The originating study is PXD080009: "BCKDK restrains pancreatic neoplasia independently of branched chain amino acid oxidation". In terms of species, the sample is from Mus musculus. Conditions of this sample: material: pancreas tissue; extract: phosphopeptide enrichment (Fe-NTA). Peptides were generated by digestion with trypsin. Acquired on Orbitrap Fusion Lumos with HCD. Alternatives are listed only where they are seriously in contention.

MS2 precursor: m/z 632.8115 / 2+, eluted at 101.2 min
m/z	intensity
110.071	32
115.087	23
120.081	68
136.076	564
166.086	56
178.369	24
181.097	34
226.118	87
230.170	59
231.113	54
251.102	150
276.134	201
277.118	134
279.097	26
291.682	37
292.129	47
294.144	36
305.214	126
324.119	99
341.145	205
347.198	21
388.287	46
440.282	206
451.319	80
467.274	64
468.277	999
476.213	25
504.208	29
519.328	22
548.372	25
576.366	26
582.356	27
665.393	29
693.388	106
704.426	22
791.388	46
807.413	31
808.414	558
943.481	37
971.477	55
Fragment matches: b1 = 468.28, immonium Y = 136.08, b4 = 808.41, a1 = 440.28, PQD internal = 341.15, y2-H2O = 276.13, DY-CO internal = 251.10, y2-NH3 = 277.12, cleaved tag = 305.21, b3 = 693.39, PQ internal = 226.12, immonium F = 120.08, y1 = 166.09, b5 = 971.48, YQ internal = 292.13, b4-NH3 = 791.39, a5 = 943.48, y2 = 294.14, PQDY internal = 504.21, a3 = 665.39, DY internal = 279.10
Rank 1: (tmtpro)-YPQDYQF
Estimated confidence: 0.98
Chemical formula: C54[13C]7H82N10[15N]2O17 | Calculated monoisotopic mass: 1263.6096 Da | Precursor error: -0.9 ppm | Explained intensity: 83% | Cleavages seen: 5 of 6 | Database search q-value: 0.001 | Taxon: Mus musculus | Precursor neutral mass: 1263.608 Da | Order not shown by the fragments: P2-Q3